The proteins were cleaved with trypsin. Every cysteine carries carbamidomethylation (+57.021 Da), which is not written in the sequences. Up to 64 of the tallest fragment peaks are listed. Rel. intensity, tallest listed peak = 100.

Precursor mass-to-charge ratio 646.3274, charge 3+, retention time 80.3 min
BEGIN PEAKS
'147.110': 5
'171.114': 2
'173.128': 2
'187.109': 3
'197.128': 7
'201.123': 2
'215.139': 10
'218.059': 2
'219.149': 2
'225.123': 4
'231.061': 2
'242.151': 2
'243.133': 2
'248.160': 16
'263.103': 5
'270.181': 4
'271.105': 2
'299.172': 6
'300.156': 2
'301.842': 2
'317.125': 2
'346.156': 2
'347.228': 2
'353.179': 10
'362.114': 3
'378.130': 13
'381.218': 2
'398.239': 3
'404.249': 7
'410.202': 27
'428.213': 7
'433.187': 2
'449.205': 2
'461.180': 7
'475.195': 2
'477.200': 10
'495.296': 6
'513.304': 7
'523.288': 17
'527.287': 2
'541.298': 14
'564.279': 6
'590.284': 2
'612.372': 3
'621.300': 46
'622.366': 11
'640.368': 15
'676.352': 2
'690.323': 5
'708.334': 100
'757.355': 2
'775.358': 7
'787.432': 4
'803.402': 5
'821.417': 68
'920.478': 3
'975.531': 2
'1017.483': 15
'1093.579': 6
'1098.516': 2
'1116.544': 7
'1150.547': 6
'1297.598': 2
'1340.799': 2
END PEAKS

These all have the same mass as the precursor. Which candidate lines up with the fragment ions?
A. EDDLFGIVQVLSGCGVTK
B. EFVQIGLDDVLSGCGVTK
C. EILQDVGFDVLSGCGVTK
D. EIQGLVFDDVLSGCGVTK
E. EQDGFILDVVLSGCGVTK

Answer: D

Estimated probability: 99%
Ion assignments: 147.11 y1+, 248.16 y2+, 347.23 y3+, 404.25 y4+, 564.28 y5+, 621.30 y6+, 708.33 y7+, 821.42 y8+, 920.48 y9+, 1150.55 y11+, 1297.60 y12+, 243.13 b2+, 428.21 b4+, 541.30 b5+, 640.37 b6+, 787.43 b7+, 1017.48 b9+, 1116.54 b10+, 690.32 y7-H2O+, 346.16 y7-NH3++, 803.40 y8-H2O+, 225.12 b2-H2O+, 353.18 b3-H2O+, 410.20 b4-H2O+, 523.29 b5-H2O+, 215.14 a2+, 513.30 a5+, 612.37 a6+, 171.11 internal GL, 173.13 internal LS-CO, 201.12 internal LS, 218.06 internal GC, 231.06 internal DD, 242.15 internal IQ, 263.10 internal FD, 270.18 internal GLV, 299.17 internal IQG, 317.13 internal CGV, 362.11 internal SGCG, 378.13 internal FDD, 398.24 internal QGLV, 477.20 internal VFDD